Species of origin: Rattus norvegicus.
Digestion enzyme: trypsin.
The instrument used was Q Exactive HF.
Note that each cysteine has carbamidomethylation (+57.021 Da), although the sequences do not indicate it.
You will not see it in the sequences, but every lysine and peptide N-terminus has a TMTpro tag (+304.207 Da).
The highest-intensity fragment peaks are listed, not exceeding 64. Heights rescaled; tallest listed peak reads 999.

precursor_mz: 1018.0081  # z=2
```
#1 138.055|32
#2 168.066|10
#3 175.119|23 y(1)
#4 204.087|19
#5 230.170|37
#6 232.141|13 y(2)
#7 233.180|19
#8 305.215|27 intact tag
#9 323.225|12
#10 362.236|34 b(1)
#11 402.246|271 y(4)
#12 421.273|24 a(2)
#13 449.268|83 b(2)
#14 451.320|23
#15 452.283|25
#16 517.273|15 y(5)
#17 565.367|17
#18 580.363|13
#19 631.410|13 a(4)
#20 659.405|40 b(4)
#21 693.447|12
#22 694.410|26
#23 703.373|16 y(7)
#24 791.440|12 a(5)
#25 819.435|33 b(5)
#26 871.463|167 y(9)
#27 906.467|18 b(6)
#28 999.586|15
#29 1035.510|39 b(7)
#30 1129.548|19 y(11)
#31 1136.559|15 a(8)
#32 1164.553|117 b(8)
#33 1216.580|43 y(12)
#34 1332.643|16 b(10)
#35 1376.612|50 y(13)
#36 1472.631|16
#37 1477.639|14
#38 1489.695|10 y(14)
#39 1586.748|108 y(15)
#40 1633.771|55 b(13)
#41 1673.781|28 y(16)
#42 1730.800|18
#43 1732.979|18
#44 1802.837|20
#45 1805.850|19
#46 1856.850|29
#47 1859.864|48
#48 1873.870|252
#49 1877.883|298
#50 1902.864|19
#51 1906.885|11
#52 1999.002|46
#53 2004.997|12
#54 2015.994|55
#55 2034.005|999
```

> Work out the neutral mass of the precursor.
The neutral mass is 2034.002 Da, from (m/z − 1.00728) × 2.

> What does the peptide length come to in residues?
Number of residues: 17.

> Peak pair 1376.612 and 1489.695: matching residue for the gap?
The interval measures 113.083 and matches leucine or isoleucine (L/I), residue mass 113.084.

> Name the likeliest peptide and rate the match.
GSPLCSEEPASVDGIGR [0.99]

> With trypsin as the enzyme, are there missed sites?
Zero.

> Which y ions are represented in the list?
y1, y2, y4, y5, y7, y9, y11, y12, y13, y14, y15 and y16.